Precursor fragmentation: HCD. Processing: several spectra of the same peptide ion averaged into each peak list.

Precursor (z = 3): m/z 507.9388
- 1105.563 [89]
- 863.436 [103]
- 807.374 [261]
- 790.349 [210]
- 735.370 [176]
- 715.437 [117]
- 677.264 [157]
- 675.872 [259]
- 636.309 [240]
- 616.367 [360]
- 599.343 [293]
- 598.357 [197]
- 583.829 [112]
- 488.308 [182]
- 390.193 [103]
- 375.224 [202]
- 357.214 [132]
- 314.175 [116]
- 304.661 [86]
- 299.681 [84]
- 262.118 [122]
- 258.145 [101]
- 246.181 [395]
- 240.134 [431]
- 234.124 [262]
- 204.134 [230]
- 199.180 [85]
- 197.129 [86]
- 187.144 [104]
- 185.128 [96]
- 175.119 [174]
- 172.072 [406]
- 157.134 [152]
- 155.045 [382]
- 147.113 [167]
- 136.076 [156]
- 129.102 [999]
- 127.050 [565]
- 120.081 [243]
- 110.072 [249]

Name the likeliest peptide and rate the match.
#1 GNPSHSNLVQIEKV [secure]

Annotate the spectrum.
  110.072 Imm-H
  155.045 b2-NH3
  172.072 b2
  240.134 internal EK-H2O
  246.181 y2
  258.145 internal EK
  299.681 y5-H2O++
  357.214 y3-H2O
  375.224 y3
  488.308 y4
  583.829 y10++
  598.357 y5-H2O
  599.343 y5-NH3
  616.367 y5
  636.309 internal PSHSNL
  675.872 y12++
  677.264 b7-NH3
  715.437 y6
  790.349 b8-NH3
  807.374 b8

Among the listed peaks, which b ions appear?
b2 and b8.